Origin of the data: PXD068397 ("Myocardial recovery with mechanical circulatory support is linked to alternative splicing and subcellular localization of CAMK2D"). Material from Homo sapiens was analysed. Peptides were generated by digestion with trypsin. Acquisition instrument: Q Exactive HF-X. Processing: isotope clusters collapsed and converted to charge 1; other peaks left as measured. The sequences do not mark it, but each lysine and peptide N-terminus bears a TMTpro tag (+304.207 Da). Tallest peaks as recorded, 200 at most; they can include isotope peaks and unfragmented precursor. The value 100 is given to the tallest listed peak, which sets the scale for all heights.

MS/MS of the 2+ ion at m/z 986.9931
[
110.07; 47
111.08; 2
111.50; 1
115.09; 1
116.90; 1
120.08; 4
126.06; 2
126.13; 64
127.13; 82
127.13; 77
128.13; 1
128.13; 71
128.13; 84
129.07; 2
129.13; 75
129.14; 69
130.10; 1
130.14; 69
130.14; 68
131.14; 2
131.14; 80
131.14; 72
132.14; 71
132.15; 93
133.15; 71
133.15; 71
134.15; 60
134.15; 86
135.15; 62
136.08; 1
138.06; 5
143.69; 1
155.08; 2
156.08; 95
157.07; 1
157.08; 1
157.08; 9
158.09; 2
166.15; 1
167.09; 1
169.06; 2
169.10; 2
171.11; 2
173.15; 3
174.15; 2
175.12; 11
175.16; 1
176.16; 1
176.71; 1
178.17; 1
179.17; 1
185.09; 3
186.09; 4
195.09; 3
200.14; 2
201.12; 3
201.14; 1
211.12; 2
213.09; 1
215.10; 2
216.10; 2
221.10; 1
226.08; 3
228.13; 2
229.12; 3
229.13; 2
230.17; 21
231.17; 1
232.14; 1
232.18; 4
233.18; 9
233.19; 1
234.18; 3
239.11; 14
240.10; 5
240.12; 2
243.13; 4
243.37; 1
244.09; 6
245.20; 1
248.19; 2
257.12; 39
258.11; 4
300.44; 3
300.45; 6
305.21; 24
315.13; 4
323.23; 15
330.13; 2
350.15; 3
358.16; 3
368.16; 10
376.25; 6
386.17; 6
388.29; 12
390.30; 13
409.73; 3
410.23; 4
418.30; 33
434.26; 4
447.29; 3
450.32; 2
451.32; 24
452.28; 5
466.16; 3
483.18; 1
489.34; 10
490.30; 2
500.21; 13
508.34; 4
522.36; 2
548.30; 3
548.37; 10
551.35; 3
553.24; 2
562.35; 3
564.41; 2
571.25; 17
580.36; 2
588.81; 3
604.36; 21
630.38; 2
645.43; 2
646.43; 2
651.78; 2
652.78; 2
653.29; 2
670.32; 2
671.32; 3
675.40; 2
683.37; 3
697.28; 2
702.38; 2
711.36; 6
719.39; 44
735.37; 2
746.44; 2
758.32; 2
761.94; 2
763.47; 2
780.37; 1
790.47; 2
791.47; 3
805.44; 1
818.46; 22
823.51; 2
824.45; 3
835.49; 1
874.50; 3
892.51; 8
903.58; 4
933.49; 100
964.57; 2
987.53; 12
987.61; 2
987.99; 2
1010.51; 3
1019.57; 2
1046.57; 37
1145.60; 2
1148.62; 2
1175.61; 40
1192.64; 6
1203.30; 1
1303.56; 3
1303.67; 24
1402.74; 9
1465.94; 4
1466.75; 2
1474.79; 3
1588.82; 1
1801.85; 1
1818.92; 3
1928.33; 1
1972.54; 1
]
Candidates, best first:
#1 LADDVDLEQVANETH (99%)
Monoisotopic mass: 1971.9710 Da
Share of listed intensity explained: 85%
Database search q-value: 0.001
Taxon: Homo sapiens
Order taken from the database: none
Fragment assignments: [(110.07, "imm H"), (111.08, "imm H M+1"), (126.13, "tag reporter"), (127.13, "tag reporter"), (127.13, "tag reporter"), (128.13, "tag reporter"), (128.13, "tag reporter"), (128.13, "tag reporter"), (129.13, "tag reporter"), (129.14, "tag reporter"), (130.14, "tag reporter"), (130.14, "tag reporter"), (131.14, "tag reporter"), (131.14, "tag reporter"), (131.14, "tag reporter"), (132.14, "tag reporter"), (132.15, "tag reporter"), (133.15, "tag reporter"), (133.15, "tag reporter"), (134.15, "tag reporter"), (134.15, "tag reporter"), (135.15, "tag reporter"), (156.08, "y1"), (157.08, "y1 M+1"), (158.09, "AN-CO internal"), (171.11, "VA internal"), (186.09, "AN internal"), (200.14, "QV-CO internal"), (201.12, "DL-CO internal"), (215.10, "DV internal"), (216.10, "NE-CO internal"), (226.08, "NE-H2O internal"), (228.13, "QV internal"), (229.12, "DL internal"), (239.11, "y2-H2O"), (240.10, "EQ-H2O internal"), (240.12, "y2-H2O M+1"), (243.13, "LE internal"), (244.09, "NE internal"), (257.12, "y2"), (258.11, "EQ internal"), (305.21, "tag ion"), (315.13, "ANE internal"), (330.13, "DDV internal"), (358.16, "DLE internal"), (368.16, "y3-H2O"), (386.17, "y3"), (390.30, "a1"), (418.30, "b1"), (483.18, "y4-NH3"), (489.34, "b2"), (500.21, "y4"), (553.24, "y5-H2O"), (571.25, "y5"), (604.36, "b3"), (653.29, "y6-NH3"), (670.32, "y6"), (719.39, "b4"), (780.37, "y7-H2O"), (790.47, "a5"), (818.46, "b5"), (933.49, "b6"), (1046.57, "b7"), (1175.61, "b8"), (1303.67, "b9"), (1402.74, "b10")]